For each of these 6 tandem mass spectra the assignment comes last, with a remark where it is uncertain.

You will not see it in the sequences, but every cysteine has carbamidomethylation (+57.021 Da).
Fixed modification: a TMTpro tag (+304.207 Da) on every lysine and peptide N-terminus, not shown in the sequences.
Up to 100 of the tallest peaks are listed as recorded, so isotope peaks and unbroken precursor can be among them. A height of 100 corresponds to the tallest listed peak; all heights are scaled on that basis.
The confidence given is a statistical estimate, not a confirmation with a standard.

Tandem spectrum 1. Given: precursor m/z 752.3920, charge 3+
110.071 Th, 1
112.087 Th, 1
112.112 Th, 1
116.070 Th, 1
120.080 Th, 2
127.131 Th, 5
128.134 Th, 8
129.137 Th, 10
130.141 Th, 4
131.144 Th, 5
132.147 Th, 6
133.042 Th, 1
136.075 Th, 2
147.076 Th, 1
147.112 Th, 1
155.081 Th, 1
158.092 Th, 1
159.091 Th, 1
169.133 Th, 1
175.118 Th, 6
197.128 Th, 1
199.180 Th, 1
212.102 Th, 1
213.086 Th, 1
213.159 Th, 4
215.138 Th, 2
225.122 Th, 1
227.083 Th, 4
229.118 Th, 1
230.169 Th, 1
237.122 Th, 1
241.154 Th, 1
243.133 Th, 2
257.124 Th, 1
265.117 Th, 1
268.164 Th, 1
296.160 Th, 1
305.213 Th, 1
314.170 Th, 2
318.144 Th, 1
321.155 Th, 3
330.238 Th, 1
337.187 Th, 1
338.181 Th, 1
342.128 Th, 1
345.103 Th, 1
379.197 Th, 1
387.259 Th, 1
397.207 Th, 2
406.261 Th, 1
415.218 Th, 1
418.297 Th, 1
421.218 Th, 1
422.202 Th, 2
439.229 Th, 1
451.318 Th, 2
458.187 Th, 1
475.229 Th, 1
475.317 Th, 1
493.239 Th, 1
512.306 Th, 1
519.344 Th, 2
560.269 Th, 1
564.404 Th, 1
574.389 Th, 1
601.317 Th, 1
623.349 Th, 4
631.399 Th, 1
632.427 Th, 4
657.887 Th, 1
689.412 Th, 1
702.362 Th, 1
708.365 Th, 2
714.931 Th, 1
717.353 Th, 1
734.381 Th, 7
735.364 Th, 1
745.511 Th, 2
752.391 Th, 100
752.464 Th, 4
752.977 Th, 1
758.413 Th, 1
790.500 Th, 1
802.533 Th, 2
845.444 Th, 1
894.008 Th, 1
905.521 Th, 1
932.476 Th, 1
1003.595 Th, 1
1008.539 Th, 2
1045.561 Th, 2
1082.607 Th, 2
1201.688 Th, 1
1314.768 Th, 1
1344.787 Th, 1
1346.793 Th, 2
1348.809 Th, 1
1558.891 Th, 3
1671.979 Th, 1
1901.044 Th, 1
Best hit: unassigned
Neutral mass: 2254.154 Da

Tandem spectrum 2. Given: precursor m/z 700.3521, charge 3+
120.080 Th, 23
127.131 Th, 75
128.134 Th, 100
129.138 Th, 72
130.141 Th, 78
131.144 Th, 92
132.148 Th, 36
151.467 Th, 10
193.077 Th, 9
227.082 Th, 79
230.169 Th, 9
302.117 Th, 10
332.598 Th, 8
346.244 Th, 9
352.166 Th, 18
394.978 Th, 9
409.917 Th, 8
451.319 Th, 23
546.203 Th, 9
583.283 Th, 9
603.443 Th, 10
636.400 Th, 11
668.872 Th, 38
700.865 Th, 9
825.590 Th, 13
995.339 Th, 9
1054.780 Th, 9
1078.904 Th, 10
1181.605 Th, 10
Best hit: unknown
Neutral mass: 2098.034 Da

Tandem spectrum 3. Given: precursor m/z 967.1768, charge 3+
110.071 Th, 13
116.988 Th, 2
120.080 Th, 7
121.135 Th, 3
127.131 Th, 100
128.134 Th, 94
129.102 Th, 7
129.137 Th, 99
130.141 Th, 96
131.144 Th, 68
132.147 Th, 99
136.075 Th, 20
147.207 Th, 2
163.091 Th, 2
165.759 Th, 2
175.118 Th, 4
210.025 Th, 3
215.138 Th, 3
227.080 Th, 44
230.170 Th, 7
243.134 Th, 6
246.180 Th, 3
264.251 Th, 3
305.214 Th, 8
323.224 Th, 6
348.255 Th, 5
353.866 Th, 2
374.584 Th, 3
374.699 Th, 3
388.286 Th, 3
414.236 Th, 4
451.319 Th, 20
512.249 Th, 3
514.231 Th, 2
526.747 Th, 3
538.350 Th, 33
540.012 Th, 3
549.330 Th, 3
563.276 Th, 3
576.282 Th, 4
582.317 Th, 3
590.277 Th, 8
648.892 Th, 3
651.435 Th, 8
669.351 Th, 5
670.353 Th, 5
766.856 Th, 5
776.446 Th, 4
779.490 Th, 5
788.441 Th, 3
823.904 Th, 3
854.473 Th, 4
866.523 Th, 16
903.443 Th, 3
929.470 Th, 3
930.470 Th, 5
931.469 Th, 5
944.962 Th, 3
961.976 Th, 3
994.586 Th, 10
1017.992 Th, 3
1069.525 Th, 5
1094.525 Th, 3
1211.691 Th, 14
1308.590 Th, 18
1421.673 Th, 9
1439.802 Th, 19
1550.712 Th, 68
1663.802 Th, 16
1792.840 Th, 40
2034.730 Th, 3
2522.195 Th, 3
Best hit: ERQPGTSM[Oxidation]ANSSPVPSSSAGISK (prob. 90%)
Modifications: oxidation on M8
Intensity explained: 61%
Bonds covered: 7 of 22
Protein match: 1-phosphatidylinositol 4,5-bisphosphate phosphodiesterase epsilon-1 (Plce1, Q99P84)
Taxon: Rattus norvegicus
Neutral mass: 2898.509 Da
What each peak is: y1 451.319 | y2 538.350 | y3 651.435 | y5 779.490 | y6 866.523 | b13 1663.802 | b15^2 930.470 | b5-H2O 854.473 | intact tag 305.214 | tag reporter 127.131 | tag reporter 128.134 | tag reporter 129.137 | tag reporter 130.141 | tag reporter 131.144 | tag reporter 132.147

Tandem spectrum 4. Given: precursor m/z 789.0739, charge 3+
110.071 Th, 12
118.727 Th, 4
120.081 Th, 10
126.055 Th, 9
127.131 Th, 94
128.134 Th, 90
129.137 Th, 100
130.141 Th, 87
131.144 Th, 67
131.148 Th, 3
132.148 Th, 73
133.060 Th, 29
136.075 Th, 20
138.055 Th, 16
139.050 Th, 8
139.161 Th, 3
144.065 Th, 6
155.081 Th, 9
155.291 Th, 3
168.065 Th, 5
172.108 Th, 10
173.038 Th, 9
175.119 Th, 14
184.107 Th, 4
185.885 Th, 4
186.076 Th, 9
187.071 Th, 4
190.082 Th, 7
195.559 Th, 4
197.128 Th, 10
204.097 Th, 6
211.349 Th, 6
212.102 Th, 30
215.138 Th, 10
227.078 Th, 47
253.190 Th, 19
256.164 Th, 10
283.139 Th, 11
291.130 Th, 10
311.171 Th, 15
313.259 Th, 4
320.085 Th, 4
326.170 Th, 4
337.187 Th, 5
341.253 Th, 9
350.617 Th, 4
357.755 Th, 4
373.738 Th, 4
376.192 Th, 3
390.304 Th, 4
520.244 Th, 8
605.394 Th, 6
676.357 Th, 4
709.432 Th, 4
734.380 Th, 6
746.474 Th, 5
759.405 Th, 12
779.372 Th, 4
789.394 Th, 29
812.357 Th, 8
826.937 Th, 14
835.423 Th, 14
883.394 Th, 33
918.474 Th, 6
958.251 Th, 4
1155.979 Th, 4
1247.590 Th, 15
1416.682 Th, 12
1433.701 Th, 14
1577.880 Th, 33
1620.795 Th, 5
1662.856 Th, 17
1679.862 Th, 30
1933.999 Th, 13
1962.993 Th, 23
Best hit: unidentified
Neutral mass: 2364.200 Da

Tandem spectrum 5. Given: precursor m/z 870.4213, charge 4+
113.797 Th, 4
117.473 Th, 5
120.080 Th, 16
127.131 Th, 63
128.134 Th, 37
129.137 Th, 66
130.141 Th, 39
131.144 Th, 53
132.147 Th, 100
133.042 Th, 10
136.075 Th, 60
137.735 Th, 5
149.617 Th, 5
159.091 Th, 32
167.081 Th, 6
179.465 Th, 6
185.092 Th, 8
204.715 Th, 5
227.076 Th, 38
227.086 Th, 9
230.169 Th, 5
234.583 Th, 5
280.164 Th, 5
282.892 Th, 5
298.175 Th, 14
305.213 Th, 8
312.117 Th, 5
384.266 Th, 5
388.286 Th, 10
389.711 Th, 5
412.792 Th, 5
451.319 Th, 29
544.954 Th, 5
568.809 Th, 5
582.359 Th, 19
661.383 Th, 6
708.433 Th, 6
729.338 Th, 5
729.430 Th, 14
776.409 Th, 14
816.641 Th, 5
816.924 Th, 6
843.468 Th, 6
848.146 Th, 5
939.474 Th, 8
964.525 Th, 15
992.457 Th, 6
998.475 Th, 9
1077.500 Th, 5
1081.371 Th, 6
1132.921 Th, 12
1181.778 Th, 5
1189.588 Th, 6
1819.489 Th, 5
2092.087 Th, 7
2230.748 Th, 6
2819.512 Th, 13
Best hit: no reliable match
Neutral mass: 3477.656 Da

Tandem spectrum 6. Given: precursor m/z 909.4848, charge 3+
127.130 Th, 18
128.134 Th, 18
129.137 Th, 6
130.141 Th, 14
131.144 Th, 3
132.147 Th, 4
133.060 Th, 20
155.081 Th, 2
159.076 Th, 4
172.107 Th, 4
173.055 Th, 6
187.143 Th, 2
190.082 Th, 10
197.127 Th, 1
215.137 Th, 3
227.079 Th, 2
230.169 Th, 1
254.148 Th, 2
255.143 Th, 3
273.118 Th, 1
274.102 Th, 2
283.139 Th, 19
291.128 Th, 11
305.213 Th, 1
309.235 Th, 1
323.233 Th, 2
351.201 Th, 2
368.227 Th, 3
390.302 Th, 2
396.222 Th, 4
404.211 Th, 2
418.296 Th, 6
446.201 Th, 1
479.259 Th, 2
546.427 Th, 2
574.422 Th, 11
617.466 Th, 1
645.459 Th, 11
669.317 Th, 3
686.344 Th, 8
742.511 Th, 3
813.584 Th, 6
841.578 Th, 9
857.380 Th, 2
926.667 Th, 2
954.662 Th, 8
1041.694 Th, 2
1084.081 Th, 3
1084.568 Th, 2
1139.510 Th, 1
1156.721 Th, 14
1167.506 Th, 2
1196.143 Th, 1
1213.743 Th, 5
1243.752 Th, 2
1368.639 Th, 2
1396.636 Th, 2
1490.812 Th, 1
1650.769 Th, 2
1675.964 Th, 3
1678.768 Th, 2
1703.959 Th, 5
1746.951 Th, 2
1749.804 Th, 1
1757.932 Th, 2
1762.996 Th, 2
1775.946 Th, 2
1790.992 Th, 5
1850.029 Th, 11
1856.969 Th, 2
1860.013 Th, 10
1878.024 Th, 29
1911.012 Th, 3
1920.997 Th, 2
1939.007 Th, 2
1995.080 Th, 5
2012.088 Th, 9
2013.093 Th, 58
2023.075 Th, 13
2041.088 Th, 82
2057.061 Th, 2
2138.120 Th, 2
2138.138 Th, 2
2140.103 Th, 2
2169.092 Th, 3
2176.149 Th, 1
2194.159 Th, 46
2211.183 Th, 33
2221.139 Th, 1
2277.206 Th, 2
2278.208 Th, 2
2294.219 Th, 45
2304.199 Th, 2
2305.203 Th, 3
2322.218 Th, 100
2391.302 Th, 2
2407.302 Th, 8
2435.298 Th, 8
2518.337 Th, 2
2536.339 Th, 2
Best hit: no reliable match
Neutral mass: 2725.433 Da

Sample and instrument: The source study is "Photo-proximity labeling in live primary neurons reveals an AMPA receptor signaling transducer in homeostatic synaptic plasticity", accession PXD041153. The biological source of the sample is Rattus norvegicus. Photo-proximity labeling with antibody-conjugated flavin photocatalysts was used in live primary rat neurons to biotinylate and recover proteins near the GluA1 subunit of AMPA receptors. Enriched proteins were quantified by TMT multiplexed proteomics to find interactors, leading to a calcium sensor involved in homeostatic plasticity. Antibody-directed photo-proximity biotinylation in live neurons, streptavidin enrichment, digestion, TMT labelling and fractionation; nanoLC C18 120 min gradient on Orbitrap Exploris 480 with FAIMS (-50/-57/-64 V), positive DDA, HCD. Peptides were generated by digestion with trypsin. The experiment used Orbitrap Exploris 480 as its mass spectrometer. Charge deconvolution was applied to those fragments whose charge was readable.